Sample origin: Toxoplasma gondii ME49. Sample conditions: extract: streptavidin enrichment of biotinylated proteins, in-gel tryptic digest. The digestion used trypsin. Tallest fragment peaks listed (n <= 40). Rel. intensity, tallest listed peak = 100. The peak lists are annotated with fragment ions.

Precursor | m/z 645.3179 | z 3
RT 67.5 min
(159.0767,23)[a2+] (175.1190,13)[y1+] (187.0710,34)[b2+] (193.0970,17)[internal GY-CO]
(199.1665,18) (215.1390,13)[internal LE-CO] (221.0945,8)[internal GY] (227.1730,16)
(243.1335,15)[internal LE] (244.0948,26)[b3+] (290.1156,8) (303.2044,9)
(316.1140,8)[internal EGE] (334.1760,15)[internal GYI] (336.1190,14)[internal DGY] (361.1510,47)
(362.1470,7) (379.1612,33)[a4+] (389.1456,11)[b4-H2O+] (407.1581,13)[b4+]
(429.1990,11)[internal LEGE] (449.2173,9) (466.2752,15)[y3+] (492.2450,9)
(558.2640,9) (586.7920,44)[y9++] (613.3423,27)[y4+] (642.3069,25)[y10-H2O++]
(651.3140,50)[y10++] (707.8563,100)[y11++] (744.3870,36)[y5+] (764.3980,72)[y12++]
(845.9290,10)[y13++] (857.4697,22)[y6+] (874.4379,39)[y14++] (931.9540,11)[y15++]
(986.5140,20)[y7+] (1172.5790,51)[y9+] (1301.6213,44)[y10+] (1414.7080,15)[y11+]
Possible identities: {"ADGYILEGEELMFYKR": 0.99}
Mods: none
Elemental formula: C88H132N20O27S
Calculated monoisotopic mass: 1932.9292 Da
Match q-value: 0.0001
Order not shown by the fragments: G8-E9, Y14-K15